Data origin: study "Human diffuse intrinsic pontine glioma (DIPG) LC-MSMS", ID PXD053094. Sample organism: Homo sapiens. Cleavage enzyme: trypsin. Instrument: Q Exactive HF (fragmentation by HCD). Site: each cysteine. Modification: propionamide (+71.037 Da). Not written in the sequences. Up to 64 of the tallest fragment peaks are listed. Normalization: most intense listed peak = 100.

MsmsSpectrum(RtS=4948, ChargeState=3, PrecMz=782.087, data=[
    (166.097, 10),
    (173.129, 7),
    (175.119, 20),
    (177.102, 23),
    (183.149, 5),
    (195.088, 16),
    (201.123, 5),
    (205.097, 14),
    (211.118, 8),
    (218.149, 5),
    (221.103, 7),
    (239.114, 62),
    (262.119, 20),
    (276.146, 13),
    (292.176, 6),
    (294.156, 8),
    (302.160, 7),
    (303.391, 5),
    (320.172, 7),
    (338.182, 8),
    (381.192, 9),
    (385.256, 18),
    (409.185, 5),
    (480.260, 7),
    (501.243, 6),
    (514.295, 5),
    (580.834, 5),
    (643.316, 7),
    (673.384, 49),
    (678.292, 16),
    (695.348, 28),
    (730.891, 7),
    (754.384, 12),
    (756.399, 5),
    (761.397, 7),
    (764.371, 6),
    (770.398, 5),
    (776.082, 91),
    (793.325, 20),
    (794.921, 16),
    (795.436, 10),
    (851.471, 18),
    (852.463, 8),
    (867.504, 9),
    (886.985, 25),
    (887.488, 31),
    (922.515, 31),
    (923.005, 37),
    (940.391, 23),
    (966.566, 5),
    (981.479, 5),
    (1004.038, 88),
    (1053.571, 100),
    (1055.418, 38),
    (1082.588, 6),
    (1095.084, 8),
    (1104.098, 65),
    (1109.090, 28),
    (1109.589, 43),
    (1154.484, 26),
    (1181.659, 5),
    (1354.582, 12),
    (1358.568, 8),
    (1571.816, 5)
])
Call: HTVYAALQDFSQVTLREPLR (secure)
PTMs: none; Chemical formula: C105H166N30O31; Share of listed intensity explained: 60%; Backbone bonds with an ion: 12 of 19; Protein: Cytoplasmic FMR1-interacting protein 1 (CYFIP1, Q7L576)
Explained peaks: TV-CO internal = 173.13 | y1 = 175.12 | TV internal = 201.12 | a2 = 211.12 | b2-H2O = 221.10 | b2 = 239.11 | b3-H2O = 320.17 | b3 = 338.18 | y3 = 385.26 | b4 = 501.24 | y4 = 514.30 | b6 = 643.32 | y11++ = 673.38 | y12++ = 730.89 | b7 = 756.40 | precursor-H2O+++ = 776.08 | y13++ = 794.92 | y14++ = 851.47 | y7-NH3 = 867.50 | y15++ = 886.99 | y15++ M+1 = 887.49 | y16++ = 922.52 | y8-NH3 = 966.57 | b9-H2O = 981.48 | y17++ = 1004.04 | y18++ = 1053.57 | y19-H2O++ = 1095.08 | y19++ = 1104.10 | y10-NH3 = 1181.66 | y13-NH3 = 1571.82